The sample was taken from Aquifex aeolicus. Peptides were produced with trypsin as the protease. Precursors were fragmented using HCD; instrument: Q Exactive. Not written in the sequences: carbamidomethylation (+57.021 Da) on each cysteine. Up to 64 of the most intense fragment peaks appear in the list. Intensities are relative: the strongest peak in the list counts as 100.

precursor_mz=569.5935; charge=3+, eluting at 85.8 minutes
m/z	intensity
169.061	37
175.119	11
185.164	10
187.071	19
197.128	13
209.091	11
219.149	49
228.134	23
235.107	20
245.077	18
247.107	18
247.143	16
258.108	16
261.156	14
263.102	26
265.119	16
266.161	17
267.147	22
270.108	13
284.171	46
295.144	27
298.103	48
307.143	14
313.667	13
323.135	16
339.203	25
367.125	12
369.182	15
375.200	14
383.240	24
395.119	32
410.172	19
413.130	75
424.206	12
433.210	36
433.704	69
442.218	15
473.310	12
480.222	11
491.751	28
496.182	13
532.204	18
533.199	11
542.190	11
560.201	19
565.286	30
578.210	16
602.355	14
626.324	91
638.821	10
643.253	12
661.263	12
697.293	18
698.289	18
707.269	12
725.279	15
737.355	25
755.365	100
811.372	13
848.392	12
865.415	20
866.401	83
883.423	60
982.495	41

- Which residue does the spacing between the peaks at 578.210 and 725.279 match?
  The peaks are 147.069 apart, matching phenylalanine (F) with residue mass 147.068.

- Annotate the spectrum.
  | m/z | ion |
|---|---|
| 284.17 | y2 +HK |
| 383.24 | y3 +V |
| 626.32 | y6 +GGE |
| 313.67 | y6²⁺ |
| 755.37 | y7 +E |
| 883.42 | y8 +Q |
| 442.22 | y8²⁺ |
| 982.50 | y9 +V |
| 491.75 | y9²⁺ |
| 565.29 | y10²⁺ +F |
| 638.82 | y11²⁺ +F |
| 187.07 | b2 +EG |
| 578.21 | b5 +EDF |
| 725.28 | b6 +F |
| 266.16 | y2-H2O |
| 267.15 | y2-NH3 |
| 737.36 | y7-H2O |
| 369.18 | y7-H2O²⁺ |
| 865.42 | y8-H2O |
| 866.40 | y8-NH3 |
| 433.21 | y8-H2O²⁺ |
| 433.70 | y8-NH3²⁺ |
| 169.06 | b2-H2O |
| 298.10 | b3-H2O |
| 413.13 | b4-H2O |
| 560.20 | b5-H2O |
| 707.27 | b6-H2O |
| 219.15 | internal FV-CO |
| 228.13 | internal VQ |
| 235.11 | internal DF-CO |
| 245.08 | internal ED |
| 247.14 | internal FV |
| 258.11 | internal QE |
| 263.10 | internal DF |
| 295.14 | internal FF |
| 375.20 | internal FVQ |
| 410.17 | internal DFF |

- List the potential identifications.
  EGEDFFVQEGGEVHK
Reliability: 0.99

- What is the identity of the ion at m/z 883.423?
  mz=883.423; ion=y8; description=the last 8 residues (QEGGEVHK), charge 1+